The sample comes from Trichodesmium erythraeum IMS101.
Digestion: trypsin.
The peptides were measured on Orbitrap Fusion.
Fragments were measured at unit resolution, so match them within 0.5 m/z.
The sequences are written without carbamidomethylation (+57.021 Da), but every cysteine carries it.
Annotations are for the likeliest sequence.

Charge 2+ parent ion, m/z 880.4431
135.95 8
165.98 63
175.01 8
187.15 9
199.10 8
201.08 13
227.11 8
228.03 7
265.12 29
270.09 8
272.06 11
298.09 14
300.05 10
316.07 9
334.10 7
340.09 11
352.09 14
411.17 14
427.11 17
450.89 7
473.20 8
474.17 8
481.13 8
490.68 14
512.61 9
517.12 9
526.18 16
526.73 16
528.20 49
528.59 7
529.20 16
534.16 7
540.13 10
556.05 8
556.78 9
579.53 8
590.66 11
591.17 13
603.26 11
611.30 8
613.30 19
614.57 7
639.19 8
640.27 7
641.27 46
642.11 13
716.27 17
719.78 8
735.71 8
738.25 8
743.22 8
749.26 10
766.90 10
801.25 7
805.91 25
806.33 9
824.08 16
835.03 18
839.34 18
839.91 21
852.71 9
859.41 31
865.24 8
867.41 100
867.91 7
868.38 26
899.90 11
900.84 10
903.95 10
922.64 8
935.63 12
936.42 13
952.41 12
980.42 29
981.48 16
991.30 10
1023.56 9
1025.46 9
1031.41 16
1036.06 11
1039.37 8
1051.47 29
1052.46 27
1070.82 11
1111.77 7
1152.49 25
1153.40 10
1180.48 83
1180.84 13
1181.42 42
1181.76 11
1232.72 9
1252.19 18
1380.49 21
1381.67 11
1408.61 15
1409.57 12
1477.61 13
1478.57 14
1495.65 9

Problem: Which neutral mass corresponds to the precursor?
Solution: Take the m/z, subtract 1.00728, multiply what remains by 2, and you get 1758.872 Da.

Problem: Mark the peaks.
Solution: y_1 +M(ox) at 165.98, y_2 +V at 265.12, y_3 +S at 352.09, y_4 +E at 481.13, y_14++ at 824.08, b_2 +LR at 270.09, b_4 +EE at 528.20, b_5 +I at 641.27, b_6 +P at 738.25, b_7 +E at 867.41, b_8 +I at 980.42, b_9 +A at 1051.47, b_10 +E at 1180.48, b_12 +VE at 1408.61, b_13 +S at 1495.65, y_3-H2O at 334.10, b_13-H2O at 1477.61, b_13-NH3 at 1478.57, a_5 at 613.30, a_7 at 839.34, a_9 at 1023.56, b_5 13C at 642.11, b_8 13C at 981.48, b_12 13C at 1409.57

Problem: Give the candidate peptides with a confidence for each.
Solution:
1. LREEIPEIAEVESVM(ox) [near certain]

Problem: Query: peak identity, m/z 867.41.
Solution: You are looking at b_7 at m/z 867.41, which corresponds to the first 7 residues (LREEIPE), charge 1+.

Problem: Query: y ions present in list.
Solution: y1, y2, y3, y4 and y14.

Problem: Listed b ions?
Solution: b2, b4, b5, b6, b7, b8, b9, b10, b12 and b13.

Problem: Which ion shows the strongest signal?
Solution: The peak at m/z 867.41 comes from b_7, that is, the first 7 residues (LREEIPE), charge 1+.